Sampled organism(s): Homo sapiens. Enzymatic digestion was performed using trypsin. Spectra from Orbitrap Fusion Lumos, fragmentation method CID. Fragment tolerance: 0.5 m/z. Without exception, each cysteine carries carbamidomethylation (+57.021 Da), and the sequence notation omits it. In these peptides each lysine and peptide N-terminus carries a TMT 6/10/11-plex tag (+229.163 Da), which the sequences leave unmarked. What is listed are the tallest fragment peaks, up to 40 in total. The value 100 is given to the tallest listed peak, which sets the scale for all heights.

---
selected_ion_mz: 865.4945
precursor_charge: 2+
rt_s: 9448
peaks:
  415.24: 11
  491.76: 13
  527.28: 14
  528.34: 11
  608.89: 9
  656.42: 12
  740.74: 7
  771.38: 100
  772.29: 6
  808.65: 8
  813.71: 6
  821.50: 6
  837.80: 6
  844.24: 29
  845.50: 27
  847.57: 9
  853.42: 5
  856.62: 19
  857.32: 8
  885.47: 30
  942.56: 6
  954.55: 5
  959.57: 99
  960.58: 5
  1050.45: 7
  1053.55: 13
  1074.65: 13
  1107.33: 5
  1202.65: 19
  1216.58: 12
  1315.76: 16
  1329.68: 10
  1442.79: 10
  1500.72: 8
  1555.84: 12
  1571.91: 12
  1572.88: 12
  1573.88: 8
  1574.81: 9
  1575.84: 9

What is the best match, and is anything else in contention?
{"GQLQDNPAYLLLR": 0.99}

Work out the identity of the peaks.
845.50 → y7+
959.57 → y8+
1074.65 → y9+
1202.65 → y10+
1315.76 → y11+
415.24 → b2+
528.34 → b3+
656.42 → b4+
771.38 → b5+
885.47 → b6+
1053.55 → b8+
1216.58 → b9+
1329.68 → b10+
1442.79 → b11+
1555.84 → b12+
942.56 → y8-NH3+
954.55 → a7+
856.62 → precursor-H2O++
772.29 → b5+ isotope
960.58 → y8+ isotope

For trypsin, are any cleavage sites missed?
Zero.

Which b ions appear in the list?
b2, b3, b4, b5, b6, b8, b9, b10, b11 and b12.